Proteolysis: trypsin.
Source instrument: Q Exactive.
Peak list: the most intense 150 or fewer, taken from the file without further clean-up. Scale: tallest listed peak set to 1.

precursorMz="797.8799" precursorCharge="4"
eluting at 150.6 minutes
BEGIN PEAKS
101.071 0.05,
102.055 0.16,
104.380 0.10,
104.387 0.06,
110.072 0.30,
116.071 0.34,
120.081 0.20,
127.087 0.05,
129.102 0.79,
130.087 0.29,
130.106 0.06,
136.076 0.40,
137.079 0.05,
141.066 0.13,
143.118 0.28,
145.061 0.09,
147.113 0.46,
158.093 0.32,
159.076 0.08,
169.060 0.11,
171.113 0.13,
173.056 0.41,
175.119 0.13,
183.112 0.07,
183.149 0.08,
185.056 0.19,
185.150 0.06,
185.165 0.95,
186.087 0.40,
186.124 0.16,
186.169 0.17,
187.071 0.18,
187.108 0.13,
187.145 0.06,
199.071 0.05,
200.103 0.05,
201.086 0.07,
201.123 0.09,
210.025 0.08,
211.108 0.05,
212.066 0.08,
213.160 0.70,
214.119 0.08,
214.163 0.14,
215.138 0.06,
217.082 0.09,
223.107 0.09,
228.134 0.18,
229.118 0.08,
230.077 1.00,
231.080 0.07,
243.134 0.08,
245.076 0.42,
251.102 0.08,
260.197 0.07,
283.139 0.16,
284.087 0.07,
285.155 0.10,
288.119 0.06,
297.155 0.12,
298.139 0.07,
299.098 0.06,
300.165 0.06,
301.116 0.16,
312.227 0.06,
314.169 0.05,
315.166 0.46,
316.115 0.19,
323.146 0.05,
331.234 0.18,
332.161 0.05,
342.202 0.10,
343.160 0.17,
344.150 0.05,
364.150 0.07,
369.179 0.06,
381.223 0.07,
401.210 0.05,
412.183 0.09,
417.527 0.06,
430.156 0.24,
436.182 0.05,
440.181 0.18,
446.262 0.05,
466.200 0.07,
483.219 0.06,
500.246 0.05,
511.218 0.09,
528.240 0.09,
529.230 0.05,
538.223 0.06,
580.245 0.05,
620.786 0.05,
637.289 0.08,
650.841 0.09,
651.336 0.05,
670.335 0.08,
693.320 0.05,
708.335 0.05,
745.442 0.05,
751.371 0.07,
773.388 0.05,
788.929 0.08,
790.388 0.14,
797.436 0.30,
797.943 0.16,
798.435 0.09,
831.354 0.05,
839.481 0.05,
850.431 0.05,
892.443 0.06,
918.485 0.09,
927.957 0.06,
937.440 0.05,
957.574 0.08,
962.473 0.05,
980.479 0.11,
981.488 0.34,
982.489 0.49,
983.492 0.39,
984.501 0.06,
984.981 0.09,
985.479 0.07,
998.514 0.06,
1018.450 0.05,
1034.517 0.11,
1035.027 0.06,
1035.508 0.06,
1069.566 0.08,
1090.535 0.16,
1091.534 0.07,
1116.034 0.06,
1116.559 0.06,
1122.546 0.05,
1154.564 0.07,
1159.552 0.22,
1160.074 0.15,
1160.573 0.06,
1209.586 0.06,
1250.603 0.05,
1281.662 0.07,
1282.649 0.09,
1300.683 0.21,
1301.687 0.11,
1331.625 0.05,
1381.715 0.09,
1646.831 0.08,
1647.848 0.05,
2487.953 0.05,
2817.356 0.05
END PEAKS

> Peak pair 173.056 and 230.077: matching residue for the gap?
A gap of 57.021 fits glycine (G), residue mass 57.021.

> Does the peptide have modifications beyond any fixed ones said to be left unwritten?
Yes, this peptide carries deamidation on N1.

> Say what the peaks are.
102.055 imm E; 110.072 imm H; 129.102 y1-18; 130.087 y1-17; 130.106 y1-18 iso1; 136.076 imm Y; 137.079 imm Y iso1; 145.061 a2; 147.113 y1; 173.056 b2; 212.066 b3-18; 228.134 internal GGI; 230.077 b3; 231.080 b3 iso1; 260.197 y2; 285.155 internal GIN; 288.119 internal TDA; 301.116 internal NAD; 315.166 a4; 316.115 internal ADE; 323.146 internal NAH; 331.234 y3; 343.160 b4; 430.156 internal NADE; 440.181 b5-17; 446.262 y4; 500.246 a6; 511.218 b6-17; 528.240 b6; 650.841 y12^2+; 773.388 y22^3+; 790.388 y7; 892.443 y17^2+; 918.485 y8; 927.957 y18^2+; 984.981 y19^2+; 985.479 y19^2+ iso1; 1034.517 y20^2+; 1035.027 y20^2+ iso1; 1090.535 y10; 1091.534 y10 iso1; 1116.034 y21^2+; 1159.552 y22^2+; 1282.649 y12-18; 1300.683 y12; 1301.687 y12 iso1; 1646.831 y16; 1647.848 y16 iso1

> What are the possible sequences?
#1 N(+0.98)GGINADEVSYVNAHGTSTPLGDKNETDALK, probability 90%

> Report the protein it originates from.
3-oxoacyl-[acyl-carrier-protein] synthase 2 (fabF, A0ABR4RK43), residues 287 to 317.